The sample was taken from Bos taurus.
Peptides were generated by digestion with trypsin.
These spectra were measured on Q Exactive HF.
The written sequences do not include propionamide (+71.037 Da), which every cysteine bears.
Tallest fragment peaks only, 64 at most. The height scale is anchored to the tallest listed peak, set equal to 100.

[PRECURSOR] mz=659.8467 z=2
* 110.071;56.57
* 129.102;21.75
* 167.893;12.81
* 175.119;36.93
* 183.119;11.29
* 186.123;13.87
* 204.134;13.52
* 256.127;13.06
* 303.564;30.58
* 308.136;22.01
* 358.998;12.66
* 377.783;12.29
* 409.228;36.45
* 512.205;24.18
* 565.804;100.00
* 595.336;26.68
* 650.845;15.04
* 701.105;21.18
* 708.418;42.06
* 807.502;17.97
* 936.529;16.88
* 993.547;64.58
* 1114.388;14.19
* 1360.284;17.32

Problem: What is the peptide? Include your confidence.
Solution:
#1 TSHGEVISVPHR [99%]

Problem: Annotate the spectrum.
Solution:
ion	m/z
imm H	110.071
y1	175.119
b3-H2O	308.136
y3	409.228
b5	512.205
y10(2+)	565.804
y5	595.336
p-H2O(2+)	650.845
y6	708.418
y8	936.529
y9	993.547

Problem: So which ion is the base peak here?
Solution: The signal at m/z 565.804 corresponds to y10(2+), namely the last 10 residues (HGEVISVPHR), charge 2+.

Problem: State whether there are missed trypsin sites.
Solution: No missed sites.